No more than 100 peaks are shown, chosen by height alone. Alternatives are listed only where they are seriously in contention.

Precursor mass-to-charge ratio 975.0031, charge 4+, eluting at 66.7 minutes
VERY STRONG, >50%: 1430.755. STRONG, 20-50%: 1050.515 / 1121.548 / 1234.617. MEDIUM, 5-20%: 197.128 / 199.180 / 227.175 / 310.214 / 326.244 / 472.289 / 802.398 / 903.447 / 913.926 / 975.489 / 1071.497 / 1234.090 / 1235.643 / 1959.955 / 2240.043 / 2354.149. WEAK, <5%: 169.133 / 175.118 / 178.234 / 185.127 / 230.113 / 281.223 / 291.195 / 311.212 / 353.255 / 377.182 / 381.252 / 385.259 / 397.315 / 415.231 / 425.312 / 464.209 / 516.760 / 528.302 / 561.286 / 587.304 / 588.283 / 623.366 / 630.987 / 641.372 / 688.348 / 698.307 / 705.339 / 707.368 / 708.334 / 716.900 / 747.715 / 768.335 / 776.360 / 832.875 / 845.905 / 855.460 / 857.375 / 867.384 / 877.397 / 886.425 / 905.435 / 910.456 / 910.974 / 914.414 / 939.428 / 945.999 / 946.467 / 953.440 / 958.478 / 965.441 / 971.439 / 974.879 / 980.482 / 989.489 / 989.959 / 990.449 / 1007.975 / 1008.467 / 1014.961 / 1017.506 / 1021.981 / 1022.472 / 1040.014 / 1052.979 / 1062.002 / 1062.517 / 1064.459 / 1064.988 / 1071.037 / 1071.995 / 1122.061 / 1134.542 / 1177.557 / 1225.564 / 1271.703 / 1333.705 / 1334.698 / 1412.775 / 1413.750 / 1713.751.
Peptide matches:
* LLVVTDPNTDHQPIM(ox)EASYVNIPVIAFTNTDSPLR, 99%
Elemental formula: C173H274N44O56S
Matched intensity: 73%
Bond coverage: 20 of 34
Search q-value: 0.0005
Order not fixed by the main ion series: T5-P13, I14-E16, A17-S18, Y19-V20, P33-L34
Peak assignments: y1 (175.118), y3 (385.259), y4 (472.289), y5 (587.304), y6 (688.348), y7 (802.398), y8 (903.447), y9 (1050.515), y10 (1121.548), y10^2+ (561.286), y11 (1234.617), y12 (1333.705), b2 (227.175), b3 (326.244), b4 (425.312), b13 (1430.755), b16^2+ (910.456), b18^2+ (989.489), b20 (2240.043), b21 (2354.149), b21^2+ (1177.557), b22^2+ (1234.090), y8-NH3 (886.425), y9-H2O^2+ (516.760), y13-H2O (1412.775), y13-NH3 (1413.750), b6-H2O (623.366), b13-NH3^2+ (707.368), b18-H2O (1959.955), b18-H2O^2+ (980.482), b19-H2O^2+ (1062.002), b19-NH3^2+ (1062.517), a2 (199.180), a4 (397.315), internal-PV-CO (169.133), internal-IA (185.127), internal-PV (197.128), internal-IPV (310.214), internal-YVN (377.182), internal-SYVN (464.209), y12 isotope (1334.698)

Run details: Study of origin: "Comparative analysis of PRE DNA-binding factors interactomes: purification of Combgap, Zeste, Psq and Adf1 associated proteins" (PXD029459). The material is from Drosophila melanogaster. The sample: strain: S2 cells; material: nuclear extract; extract: immunoprecipitation eluate. Proteins were subjected to digestion with trypsin. Acquired on Orbitrap Fusion Lumos.